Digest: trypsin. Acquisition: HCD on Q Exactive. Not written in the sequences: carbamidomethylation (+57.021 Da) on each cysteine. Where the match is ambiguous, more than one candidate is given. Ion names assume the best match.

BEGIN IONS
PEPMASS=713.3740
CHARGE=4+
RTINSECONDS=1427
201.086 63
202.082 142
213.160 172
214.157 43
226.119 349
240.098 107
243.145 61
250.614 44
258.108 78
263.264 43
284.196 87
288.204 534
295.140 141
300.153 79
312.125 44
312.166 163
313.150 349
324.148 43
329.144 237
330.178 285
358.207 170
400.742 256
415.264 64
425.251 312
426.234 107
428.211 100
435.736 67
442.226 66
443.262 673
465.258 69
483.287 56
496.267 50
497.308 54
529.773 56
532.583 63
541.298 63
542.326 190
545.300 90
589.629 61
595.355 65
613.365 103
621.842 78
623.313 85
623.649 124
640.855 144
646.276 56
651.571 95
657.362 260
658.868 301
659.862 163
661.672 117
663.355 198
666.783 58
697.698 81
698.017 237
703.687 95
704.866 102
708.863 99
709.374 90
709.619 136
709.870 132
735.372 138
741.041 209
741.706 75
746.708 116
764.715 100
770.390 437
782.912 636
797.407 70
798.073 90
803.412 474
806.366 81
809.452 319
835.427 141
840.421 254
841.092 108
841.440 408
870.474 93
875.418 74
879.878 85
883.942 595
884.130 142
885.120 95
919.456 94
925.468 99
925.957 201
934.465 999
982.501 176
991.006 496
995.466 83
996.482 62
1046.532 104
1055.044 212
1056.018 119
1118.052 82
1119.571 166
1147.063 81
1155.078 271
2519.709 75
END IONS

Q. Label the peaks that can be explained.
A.
m/z 288.20: y2+ +LR
m/z 545.30: y4+ +QE
m/z 400.74: y6++ +VR
m/z 465.26: y7++ +E
m/z 621.84: y10++ +ALE
m/z 657.36: y11++ +A
m/z 782.91: y13++ +HN
m/z 883.94: y15++ +SD
m/z 589.63: y15+++
m/z 934.47: y16++ +T
m/z 623.31: y16+++
m/z 991.01: y17++ +L
m/z 1055.04: y18++ +Q
m/z 703.69: y18+++
m/z 1119.57: y19++ +E
m/z 746.71: y19+++
m/z 1155.08: y20++ +A
m/z 770.39: y20+++
m/z 803.41: y21+++ +V
m/z 841.09: y22+++ +I
m/z 202.08: b2+ +SN
m/z 330.18: b3+ +K
m/z 443.26: b4+ +I
m/z 542.33: b5+ +V
m/z 613.37: b6+ +A
m/z 870.47: b8+ +EQ
m/z 435.74: b8++
m/z 840.42: b16++
m/z 875.42: y15-NH3++
m/z 925.47: y16-H2O++
m/z 925.96: y16-NH3++
m/z 982.50: y17-NH3++
m/z 1046.53: y18-NH3++
m/z 312.17: b3-H2O+
m/z 313.15: b3-NH3+
m/z 425.25: b4-H2O+
m/z 426.23: b4-NH3+
m/z 595.36: b6-H2O+
m/z 415.26: a4+
m/z 708.86: precursor-H2O++++
m/z 201.09: int(AE)
m/z 213.16: int(IV)
m/z 240.10: int(EQ-H2O)
m/z 243.15: int(NK)
m/z 258.11: int(EQ)
m/z 284.20: int(IVA)
m/z 300.15: int(VAE)
m/z 329.14: int(AEQ)
m/z 428.21: int(VAEQ)
m/z 442.23: int(AEQL)
m/z 623.65: y16+++ M+1

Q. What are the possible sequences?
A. SNKIVAEQLTSDHNAALEEVRQELR (prob. 99%)